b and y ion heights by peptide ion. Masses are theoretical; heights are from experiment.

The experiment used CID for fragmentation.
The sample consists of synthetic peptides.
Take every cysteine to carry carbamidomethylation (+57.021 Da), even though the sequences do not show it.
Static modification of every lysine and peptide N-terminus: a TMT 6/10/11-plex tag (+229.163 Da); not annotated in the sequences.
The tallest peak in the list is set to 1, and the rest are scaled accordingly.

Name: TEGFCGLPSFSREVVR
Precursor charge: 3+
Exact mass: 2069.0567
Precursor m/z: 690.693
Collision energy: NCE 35
peak_mz   int       assignment
=============================
274.19    0.020     y2
331.22    0.070     b1
373.26    0.110     y3
446.75    0.040     y7++
460.26    0.170     b2
490.27    0.020     y8++
502.30    0.060     y4
517.28    0.140     b3
538.80    0.170     y9++
595.34    0.050     y10++
623.85    0.090     y11++
658.40    0.080     y5
664.35    0.150     b4
703.86    0.040     y12++
777.40    0.050     y13++
784.89    0.120     b12++
805.91    0.500     y14++
824.38    0.070     b5
849.41    0.450     b13++
870.43    0.230     y15++
881.40    0.530     b6
892.50    0.010     y7
898.95    0.500     b14++
948.48    1.000     b15++
979.53    0.010     y8
994.49    0.290     b7
1076.58   0.070     y9
1178.57   0.010     b9

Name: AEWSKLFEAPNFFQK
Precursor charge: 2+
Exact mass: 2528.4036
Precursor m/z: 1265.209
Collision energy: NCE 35
peak_mz   int       assignment
=============================
376.28    0.090     y1
430.25    0.070     b2
504.33    0.120     y2
616.33    0.060     b3
651.40    0.150     y3
660.89    0.020     b7++
703.36    0.050     b4
725.41    0.040     b8++
760.93    0.060     b9++
798.47    0.120     y4
809.46    0.010     b10++
866.48    0.070     b11++
912.51    0.080     y5
914.03    0.040     y11++
940.01    0.070     b12++
957.55    0.050     y12++
1009.57   1.000     y6
1013.55   0.060     b13++
1050.59   0.140     y13++
1060.62   0.350     b5
1077.57   0.050     b14++
1080.60   0.740     y7
1115.11   0.160     y14++
1173.70   0.410     b6
1209.65   0.270     y8
1320.77   0.340     b7
1356.71   0.360     y9
1449.81   0.860     b8
1469.80   0.210     y10
1520.85   0.640     b9
1617.90   0.010     b10
1731.95   0.050     b11
1827.06   0.040     y11
1879.02   0.060     b12
1914.09   0.050     y12

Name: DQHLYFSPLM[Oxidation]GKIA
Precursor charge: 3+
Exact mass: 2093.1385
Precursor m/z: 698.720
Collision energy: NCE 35
peak_mz   int       assignment
=============================
305.66    0.317     b3++
345.20    0.244     b1
362.20    0.708     b4++
382.73    0.073     y5++
439.27    0.049     y6++
443.73    1.000     b5++
473.26    0.146     b2
487.80    0.854     y7++
517.27    0.439     b6++
531.31    0.317     y8++
560.40    0.683     y3
604.85    0.146     y9++
609.31    0.122     b8++
610.31    0.732     b3
617.42    0.708     y4
665.85    0.708     b9++
686.38    0.098     y10++
723.40    0.415     b4
739.37    0.683     b10++
742.92    0.073     y11++
764.45    0.537     y5
767.88    0.146     b11++
875.48    0.098     y13++
877.54    0.171     y6
886.46    0.342     b5
946.51    0.049     b12++
974.59    1.000     y7
1033.53   0.415     b6
1061.62   0.415     y8
1120.56   0.585     b7
1208.69   0.146     y9
1330.70   0.024     b9
1371.75   0.049     y10

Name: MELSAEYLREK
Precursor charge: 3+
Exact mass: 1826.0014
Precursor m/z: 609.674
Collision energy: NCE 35
peak_mz   int       assignment
=============================
331.21    0.363     y3++
361.21    0.062     b1
376.28    0.250     y1
387.76    0.038     y4++
469.29    1.000     y5++
490.25    0.213     b2
505.32    0.275     y2
533.81    0.025     y6++
569.33    0.038     y7++
603.34    0.288     b3
661.42    0.150     y3
669.38    0.400     y9++
690.37    0.100     b4
726.37    0.100     b10++
733.91    0.288     y10++
761.41    0.137     b5
774.50    0.025     y4
890.45    0.538     b6
1053.51   0.137     b7
1066.61   0.025     y6
1166.60   0.038     b8